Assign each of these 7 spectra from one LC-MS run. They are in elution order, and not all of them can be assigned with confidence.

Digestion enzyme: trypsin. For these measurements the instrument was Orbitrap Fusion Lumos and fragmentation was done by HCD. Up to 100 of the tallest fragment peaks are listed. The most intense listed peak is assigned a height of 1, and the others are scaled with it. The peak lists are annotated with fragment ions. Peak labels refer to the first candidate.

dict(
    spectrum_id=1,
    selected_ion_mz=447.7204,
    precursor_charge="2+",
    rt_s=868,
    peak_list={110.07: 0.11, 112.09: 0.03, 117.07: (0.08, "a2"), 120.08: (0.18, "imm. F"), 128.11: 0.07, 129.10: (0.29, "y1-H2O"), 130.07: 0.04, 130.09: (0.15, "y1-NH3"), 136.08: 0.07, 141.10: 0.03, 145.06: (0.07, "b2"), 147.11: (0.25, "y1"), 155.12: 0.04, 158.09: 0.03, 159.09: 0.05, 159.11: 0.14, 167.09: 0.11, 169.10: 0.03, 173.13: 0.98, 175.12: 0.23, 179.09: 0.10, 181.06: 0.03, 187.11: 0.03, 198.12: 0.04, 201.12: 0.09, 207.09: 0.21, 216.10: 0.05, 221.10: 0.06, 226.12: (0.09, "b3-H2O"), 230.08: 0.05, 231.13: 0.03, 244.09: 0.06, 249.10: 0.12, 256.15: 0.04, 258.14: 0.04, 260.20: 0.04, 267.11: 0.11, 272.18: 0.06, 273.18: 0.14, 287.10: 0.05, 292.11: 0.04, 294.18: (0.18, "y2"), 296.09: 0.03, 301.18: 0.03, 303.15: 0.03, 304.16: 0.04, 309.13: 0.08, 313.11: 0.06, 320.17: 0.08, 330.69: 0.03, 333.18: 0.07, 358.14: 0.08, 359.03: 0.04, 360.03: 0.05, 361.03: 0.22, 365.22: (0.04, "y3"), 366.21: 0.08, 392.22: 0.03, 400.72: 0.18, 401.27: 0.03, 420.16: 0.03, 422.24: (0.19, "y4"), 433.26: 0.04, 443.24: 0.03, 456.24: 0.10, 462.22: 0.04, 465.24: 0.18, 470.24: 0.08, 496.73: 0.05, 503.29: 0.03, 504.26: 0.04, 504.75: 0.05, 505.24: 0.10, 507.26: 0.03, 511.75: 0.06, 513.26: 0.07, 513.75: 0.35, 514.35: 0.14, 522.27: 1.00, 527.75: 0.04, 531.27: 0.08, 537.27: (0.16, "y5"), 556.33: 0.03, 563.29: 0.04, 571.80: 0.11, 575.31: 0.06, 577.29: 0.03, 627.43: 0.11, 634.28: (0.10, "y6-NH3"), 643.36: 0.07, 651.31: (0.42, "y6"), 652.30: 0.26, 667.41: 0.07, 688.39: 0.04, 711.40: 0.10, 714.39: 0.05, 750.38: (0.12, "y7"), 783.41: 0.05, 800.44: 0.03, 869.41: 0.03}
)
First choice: GSVNN(+0.98)GAFK, probability 99%
Precursor neutral mass: 893.426 Da
Residues the ladder does not order: G1-S2

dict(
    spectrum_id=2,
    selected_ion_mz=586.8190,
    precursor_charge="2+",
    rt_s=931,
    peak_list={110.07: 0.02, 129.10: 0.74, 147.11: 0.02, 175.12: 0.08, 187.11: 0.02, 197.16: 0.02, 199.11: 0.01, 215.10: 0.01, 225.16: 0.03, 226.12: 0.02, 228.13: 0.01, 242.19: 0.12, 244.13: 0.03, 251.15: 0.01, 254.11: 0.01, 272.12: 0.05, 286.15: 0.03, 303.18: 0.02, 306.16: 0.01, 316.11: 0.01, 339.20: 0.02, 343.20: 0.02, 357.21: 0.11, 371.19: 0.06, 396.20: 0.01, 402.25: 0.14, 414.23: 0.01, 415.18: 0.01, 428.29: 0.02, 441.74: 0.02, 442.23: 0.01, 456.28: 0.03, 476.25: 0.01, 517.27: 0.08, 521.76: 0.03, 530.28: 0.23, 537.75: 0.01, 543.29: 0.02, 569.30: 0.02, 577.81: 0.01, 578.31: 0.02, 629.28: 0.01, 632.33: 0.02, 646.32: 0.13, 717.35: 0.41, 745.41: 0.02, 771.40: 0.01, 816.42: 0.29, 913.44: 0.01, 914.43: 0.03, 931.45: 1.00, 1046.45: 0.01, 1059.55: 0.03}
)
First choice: no reliable match
Precursor neutral mass: 1171.623 Da

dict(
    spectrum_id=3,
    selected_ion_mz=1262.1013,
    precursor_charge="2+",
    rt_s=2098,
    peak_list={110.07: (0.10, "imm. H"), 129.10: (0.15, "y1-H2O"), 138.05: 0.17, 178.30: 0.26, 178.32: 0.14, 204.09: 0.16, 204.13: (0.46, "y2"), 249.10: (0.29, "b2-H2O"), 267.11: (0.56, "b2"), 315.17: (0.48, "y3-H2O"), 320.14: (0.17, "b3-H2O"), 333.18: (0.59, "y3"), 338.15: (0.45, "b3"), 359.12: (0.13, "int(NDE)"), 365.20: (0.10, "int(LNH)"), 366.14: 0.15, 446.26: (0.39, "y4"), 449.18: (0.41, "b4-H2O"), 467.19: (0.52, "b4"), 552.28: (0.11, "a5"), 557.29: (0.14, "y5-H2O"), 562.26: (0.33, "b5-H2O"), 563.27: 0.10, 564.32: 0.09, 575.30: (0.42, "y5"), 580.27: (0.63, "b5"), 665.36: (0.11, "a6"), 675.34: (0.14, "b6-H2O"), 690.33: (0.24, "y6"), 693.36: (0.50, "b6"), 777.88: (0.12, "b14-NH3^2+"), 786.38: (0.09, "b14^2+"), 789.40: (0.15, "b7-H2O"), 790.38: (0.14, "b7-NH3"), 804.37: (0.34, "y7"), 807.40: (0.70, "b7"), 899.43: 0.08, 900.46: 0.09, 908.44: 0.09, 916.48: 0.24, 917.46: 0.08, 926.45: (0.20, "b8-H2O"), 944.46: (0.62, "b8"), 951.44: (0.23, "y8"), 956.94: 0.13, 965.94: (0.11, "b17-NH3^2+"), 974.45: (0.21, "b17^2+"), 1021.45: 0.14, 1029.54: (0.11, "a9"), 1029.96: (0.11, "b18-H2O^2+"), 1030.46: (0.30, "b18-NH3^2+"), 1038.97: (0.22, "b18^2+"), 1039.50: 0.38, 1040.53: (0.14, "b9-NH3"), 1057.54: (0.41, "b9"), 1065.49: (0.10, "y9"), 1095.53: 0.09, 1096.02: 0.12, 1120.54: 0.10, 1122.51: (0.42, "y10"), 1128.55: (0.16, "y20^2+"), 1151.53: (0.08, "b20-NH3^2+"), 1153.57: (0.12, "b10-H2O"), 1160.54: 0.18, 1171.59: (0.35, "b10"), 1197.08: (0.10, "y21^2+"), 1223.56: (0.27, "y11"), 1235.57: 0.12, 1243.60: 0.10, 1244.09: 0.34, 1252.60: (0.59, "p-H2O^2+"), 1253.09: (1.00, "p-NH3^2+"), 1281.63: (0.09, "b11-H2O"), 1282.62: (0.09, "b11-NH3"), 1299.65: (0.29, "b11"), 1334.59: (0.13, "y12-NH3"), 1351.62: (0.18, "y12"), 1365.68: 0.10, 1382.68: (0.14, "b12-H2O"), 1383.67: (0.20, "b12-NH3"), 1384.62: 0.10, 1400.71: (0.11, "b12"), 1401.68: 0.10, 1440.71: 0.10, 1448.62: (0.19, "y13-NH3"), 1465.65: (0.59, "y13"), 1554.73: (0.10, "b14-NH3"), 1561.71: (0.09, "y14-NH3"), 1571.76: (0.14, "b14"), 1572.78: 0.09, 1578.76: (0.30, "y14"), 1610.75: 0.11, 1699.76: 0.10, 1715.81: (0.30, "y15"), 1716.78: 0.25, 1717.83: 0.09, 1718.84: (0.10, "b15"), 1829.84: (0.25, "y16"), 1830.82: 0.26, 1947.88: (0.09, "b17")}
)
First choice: EHAELLNHINQTGNFNDEIEGK as its M+1 isotope, probability 99%
Precursor neutral mass: 2522.188 Da (M+1 peak)
Residues the ladder does not order: G21-K22

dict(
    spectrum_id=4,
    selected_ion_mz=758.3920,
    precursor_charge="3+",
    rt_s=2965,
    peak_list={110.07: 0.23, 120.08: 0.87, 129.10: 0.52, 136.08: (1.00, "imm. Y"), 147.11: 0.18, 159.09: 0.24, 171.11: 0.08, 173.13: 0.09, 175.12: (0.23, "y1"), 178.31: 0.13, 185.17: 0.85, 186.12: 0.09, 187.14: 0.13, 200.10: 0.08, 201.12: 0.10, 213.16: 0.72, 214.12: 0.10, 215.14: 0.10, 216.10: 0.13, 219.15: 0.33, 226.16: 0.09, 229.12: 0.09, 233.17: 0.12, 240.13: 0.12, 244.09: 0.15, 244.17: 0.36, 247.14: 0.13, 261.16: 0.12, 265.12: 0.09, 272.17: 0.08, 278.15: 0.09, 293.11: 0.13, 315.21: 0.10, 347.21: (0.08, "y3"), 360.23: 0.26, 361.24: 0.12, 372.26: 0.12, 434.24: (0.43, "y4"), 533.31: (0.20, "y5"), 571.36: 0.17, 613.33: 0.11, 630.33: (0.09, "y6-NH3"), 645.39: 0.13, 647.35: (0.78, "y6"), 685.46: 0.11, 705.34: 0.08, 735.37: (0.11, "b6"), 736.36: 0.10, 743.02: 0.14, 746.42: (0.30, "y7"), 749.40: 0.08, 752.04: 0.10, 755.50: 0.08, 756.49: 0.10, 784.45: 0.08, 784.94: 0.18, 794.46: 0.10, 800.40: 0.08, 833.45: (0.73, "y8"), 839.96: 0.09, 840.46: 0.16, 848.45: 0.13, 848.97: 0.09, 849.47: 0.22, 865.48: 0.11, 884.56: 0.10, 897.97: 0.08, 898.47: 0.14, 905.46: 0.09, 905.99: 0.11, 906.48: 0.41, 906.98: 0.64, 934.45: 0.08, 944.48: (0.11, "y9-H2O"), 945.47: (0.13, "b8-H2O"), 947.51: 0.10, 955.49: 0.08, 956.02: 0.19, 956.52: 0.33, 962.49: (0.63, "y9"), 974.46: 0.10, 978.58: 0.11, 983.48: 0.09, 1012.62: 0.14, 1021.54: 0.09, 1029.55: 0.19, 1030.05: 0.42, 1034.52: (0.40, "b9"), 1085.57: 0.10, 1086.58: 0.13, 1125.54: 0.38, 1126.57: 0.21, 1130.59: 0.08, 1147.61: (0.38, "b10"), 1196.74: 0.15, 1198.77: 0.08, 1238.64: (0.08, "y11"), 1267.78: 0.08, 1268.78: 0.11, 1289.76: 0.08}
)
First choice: LKSEYNVEALYESVNVSTAR as its M+1 isotope, probability 98%
Precursor neutral mass: 2272.154 Da (M+1 peak)
Residues the ladder does not order: L1-N6, V7-A9, T18-A19

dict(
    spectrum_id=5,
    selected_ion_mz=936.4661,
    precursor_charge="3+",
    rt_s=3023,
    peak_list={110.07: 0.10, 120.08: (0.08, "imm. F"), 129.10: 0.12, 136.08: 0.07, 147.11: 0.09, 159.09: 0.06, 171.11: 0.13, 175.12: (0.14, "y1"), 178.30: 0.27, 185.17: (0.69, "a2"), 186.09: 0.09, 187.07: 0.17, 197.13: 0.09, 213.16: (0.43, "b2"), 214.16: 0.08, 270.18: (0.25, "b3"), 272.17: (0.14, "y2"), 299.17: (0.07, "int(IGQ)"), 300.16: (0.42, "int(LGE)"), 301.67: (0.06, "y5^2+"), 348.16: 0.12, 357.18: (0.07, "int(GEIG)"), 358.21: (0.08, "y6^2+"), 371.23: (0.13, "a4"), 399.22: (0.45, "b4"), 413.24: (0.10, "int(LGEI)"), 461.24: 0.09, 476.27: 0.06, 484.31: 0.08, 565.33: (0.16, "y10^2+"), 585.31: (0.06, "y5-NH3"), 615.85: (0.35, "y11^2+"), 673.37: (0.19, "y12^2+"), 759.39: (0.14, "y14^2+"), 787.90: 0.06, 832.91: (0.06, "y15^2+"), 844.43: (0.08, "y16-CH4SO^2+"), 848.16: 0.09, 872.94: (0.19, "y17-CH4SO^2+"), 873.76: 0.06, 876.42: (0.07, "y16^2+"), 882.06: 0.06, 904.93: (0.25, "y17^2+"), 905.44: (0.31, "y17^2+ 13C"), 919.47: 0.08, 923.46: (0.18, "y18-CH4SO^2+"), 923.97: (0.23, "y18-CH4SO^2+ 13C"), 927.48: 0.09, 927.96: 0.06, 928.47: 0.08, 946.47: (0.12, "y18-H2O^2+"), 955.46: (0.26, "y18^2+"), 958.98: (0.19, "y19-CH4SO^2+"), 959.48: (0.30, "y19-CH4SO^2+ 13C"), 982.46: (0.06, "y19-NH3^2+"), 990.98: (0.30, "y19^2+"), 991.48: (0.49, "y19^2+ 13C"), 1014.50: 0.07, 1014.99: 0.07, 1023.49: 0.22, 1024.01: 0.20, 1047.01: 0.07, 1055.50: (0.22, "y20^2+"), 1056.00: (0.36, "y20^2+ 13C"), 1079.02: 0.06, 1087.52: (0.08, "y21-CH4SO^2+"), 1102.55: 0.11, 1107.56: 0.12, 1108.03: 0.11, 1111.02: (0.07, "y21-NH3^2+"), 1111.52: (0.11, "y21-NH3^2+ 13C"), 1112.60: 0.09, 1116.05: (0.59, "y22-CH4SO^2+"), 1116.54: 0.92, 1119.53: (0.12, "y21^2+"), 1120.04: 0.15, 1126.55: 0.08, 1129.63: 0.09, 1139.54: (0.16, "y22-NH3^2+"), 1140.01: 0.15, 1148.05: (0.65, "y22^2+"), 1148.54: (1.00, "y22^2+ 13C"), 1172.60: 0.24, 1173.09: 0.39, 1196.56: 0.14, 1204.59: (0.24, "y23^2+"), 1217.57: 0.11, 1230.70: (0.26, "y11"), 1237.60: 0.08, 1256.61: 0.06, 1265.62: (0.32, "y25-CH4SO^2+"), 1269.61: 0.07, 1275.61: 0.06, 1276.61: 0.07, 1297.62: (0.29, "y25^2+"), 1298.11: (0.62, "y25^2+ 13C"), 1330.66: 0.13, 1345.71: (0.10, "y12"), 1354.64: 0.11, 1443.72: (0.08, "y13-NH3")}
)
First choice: VLGEIGQEATGSM(+15.99)GDDTPFAVLSSRPR as its M+1 isotope, probability 99%
Precursor neutral mass: 2806.376 Da (M+1 peak)
Residues the ladder does not order: V1-L2, G14-D15, P18-V21, S23-R25

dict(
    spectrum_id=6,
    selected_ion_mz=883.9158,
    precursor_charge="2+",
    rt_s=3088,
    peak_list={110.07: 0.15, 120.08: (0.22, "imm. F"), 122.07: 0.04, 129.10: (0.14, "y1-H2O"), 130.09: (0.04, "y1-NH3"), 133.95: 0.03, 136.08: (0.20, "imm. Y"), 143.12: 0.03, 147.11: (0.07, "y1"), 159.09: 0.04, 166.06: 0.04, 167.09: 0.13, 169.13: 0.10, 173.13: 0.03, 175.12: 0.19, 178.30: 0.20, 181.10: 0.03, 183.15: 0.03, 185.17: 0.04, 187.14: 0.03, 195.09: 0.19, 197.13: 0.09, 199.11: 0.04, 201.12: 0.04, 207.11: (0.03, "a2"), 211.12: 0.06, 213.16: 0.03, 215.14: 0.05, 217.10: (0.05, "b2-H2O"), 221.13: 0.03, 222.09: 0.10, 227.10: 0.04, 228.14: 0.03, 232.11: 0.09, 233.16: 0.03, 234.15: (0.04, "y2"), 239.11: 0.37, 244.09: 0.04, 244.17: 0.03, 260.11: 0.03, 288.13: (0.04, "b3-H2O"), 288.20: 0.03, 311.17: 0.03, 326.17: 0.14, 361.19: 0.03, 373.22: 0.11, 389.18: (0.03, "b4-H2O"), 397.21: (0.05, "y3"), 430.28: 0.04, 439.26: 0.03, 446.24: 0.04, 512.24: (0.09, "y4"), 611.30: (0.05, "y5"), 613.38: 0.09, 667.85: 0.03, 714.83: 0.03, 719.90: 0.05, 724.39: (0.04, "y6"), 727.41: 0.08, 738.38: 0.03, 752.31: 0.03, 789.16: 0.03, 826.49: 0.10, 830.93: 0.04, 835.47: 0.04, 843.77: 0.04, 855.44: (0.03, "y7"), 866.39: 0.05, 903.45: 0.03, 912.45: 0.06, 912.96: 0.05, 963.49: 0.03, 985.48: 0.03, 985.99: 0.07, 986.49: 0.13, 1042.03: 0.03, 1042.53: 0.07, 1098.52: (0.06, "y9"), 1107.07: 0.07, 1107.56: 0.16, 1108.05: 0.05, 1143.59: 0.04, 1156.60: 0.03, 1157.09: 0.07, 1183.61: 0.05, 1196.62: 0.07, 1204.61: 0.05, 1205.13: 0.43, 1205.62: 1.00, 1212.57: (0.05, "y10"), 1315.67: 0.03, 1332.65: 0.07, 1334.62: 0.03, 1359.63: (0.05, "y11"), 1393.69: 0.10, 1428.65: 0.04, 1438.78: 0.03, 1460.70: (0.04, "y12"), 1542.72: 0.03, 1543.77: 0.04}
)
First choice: FSATFNDQMLVDYSK as its M+1 isotope, probability 99%
Precursor neutral mass: 1765.817 Da (M+1 peak)
Residues the ladder does not order: F1-A3, D7-Q8

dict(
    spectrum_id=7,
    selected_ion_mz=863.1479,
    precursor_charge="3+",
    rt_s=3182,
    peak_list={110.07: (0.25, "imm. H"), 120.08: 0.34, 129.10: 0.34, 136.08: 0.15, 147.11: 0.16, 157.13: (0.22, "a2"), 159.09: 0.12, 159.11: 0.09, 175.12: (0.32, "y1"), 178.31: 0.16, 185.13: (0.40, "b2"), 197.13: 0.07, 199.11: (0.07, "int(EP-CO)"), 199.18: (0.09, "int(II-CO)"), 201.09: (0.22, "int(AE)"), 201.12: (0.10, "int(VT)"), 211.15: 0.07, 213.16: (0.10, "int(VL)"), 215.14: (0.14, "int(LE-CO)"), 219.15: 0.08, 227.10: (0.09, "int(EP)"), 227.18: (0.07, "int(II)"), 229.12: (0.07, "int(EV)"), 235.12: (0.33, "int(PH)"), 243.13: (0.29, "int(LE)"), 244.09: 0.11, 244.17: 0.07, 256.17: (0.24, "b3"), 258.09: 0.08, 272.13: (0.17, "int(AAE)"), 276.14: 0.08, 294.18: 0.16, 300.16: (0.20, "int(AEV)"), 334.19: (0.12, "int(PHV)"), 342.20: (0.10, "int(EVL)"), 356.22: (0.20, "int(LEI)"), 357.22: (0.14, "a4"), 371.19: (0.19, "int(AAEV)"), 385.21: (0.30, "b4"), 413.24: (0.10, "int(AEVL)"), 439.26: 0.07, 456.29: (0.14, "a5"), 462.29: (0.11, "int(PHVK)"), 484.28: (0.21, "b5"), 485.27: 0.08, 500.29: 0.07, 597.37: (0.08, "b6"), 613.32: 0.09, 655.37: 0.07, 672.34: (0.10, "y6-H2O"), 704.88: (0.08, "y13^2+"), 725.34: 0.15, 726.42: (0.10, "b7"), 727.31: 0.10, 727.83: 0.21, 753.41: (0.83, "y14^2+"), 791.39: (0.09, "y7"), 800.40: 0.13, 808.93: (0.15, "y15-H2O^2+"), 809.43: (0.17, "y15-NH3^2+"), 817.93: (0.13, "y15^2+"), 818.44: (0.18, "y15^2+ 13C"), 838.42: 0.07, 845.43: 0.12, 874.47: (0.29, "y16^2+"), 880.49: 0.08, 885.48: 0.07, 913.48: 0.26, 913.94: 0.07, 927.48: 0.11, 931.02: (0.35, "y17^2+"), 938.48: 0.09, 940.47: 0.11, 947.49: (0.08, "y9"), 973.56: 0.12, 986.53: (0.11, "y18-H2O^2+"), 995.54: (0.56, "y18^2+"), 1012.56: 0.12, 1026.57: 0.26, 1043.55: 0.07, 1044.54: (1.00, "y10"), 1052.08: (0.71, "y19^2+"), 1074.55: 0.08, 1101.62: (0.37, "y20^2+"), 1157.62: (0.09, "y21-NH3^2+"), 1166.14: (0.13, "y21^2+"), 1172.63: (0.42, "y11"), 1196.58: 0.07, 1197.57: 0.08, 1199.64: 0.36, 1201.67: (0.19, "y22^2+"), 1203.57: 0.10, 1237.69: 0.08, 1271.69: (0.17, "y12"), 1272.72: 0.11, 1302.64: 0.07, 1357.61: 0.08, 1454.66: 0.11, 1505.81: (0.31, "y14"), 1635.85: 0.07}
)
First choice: LAAEVLEIIEPHVKPGVTTGELDR as its M+1 isotope, probability 99%
Precursor neutral mass: 2586.422 Da (M+1 peak)
Residues the ladder does not order: L1-A2, G16-V17, T18-D23